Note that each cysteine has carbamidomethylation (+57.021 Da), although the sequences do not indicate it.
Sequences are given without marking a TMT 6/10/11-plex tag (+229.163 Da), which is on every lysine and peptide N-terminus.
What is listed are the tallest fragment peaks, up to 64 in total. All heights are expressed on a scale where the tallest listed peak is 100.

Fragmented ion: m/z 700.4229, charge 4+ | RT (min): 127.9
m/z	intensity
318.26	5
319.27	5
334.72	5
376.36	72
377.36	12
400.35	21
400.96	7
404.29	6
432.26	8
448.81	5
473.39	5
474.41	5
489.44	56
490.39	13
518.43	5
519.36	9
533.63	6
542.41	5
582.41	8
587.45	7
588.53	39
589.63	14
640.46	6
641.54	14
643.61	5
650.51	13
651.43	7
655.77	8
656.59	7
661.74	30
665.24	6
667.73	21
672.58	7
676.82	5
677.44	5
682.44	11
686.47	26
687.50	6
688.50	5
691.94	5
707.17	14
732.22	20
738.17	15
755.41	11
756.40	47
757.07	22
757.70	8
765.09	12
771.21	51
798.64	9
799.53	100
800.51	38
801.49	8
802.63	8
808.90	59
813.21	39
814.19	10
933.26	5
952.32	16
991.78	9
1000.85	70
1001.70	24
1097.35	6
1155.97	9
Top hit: NALTGLPPGLFQASATLDTLVLK [90%]
Elemental formula: C123[13C]8H218N28[15N]2O36
Monoisotopic mass: 2797.6359 Da
Mass error: +9.5 ppm
Backbone bonds with an ion: 9 of 22
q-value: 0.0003
Source protein: Leucine-rich alpha-2-glycoprotein (LRG1, P02750)
Position in protein: 126-148
Organism: Homo sapiens
Order not shown by the fragments: N1-G5, P8-F11, Q12-A13, S14-D18, T19-L20
Peak annotations: 376.36 (y1); 377.36 (y1 13C); 400.35 (b6++); 489.44 (y2); 490.39 (y2 13C); 588.53 (y3); 589.63 (y3 13C); 655.77 (b11++); 686.47 (b5); 687.50 (b5 13C); 755.41 (b13++); 799.53 (b6); 800.51 (b6 13C); 802.63 (y5); 952.32 (y16++); 991.78 (y17-H2O++); 1000.85 (y17++); 1097.35 (b20-H2O++); 1155.97 (b21++)

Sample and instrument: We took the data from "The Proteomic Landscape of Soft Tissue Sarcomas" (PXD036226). Species of origin: Homo sapiens. Recorded for this sample: material: formalin-fixed paraffin-embedded tumour tissue; clinical group: soft tissue sarcoma; mixed: 10 sarcoma patient samples plus pooled reference; fraction: high-pH fraction 04. The protein sample was treated with trypsin for digestion. Mass spectrometer Orbitrap Fusion Lumos, fragmentation CID. Fragment masses are of low resolution, good to about 0.5 m/z.